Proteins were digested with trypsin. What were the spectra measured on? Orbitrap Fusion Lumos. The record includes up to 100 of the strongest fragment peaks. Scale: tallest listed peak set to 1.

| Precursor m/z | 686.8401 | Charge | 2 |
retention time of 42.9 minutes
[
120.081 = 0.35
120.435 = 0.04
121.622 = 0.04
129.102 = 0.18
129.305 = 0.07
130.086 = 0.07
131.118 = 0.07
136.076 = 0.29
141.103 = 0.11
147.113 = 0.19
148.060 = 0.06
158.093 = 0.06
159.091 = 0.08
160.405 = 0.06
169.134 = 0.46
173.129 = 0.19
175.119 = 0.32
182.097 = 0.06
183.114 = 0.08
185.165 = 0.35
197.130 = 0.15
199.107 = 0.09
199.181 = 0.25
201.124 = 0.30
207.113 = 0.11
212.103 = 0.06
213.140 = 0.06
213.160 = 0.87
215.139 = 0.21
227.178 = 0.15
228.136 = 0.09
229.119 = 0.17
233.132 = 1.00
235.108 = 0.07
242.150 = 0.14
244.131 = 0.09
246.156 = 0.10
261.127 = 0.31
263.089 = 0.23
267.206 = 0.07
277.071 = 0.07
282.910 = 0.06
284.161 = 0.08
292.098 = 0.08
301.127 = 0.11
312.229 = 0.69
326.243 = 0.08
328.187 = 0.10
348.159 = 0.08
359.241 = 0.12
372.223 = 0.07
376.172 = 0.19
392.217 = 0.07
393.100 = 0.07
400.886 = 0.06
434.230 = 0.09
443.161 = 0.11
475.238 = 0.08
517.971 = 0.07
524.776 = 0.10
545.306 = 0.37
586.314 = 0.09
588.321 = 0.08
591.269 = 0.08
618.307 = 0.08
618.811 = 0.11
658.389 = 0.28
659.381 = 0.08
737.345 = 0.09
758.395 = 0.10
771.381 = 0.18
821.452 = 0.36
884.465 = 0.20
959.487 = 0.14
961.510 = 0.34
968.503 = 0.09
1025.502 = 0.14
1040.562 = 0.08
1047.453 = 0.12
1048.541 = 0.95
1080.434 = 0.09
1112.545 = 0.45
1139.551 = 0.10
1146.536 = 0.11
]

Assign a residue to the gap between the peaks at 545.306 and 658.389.
A gap of 113.083 fits leucine or isoleucine (L/I), residue mass 113.084.

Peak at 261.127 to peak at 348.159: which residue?
Difference 87.032, in line with serine (S) (residue mass 87.032).

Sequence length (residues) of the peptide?
12 residues in total.

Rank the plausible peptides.
M(+15.99)ISGM(+15.99)YLGELAR (99%)

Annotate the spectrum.
* 136.076 = immonium Y
* 158.093 = y1-17
* 175.119 = y1
* 197.130 = b2-64
* 233.132 = a2
* 246.156 = y2
* 261.127 = b2
* 284.161 = b3-64
* 292.098 = internal SGM(+15.99)
* 348.159 = b3
* 359.241 = y3
* 545.306 = y5
* 658.389 = y6
* 821.452 = y7
* 961.510 = y9-64
* 1025.502 = y9
* 1048.541 = y10-64
* 1112.545 = y10

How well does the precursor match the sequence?
Theoretical m/z = 686.8336, thus error = +9.5 ppm.

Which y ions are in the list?
y1, y2, y3, y5, y6, y7, y9 and y10.

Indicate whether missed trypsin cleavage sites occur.
Count: 0.